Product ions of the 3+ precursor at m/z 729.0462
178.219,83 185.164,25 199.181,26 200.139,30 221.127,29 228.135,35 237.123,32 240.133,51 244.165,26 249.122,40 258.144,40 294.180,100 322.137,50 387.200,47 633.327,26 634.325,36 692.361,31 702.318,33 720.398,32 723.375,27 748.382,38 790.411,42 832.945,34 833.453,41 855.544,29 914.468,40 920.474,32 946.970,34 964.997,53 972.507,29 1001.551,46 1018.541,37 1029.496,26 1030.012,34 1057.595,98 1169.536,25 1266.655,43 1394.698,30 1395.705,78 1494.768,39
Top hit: KETYGLVETFNLRPNEFK (fairly confident, 90%)
Calculated monoisotopic mass: 2184.1215 Da
Matched intensity: 36%
From protein: ATP synthase mitochondrial F1 complex assembly factor 1 (ATPAF1, Q5TC12)
Residues: 285-302
Protein's organism: Homo sapiens
Measured neutral mass: 2184.117 Da
Peak labels: y2 at 294.18, b12 at 1395.71, b2-H2O at 240.13, TYG internal at 322.14, y6-NH3²⁺ at 387.20, y6 at 790.41, b2 at 258.14, y5 at 634.33, b8 at 920.47, b6 at 692.36, y11 at 1394.70, parent-NH3³⁺ at 723.38, y10²⁺ at 633.33

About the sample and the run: Source organism: Homo sapiens. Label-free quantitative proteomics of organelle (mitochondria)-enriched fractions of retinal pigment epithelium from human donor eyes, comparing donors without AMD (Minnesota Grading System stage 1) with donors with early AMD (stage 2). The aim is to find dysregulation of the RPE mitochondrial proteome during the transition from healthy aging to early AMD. Sample details: material: retinal pigment epithelium, organelle-enriched fraction; clinical group: early AMD (Minnesota Grading System stage 2). Enzyme used for proteolysis: trypsin. Note that the instrument was Orbitrap Fusion Lumos.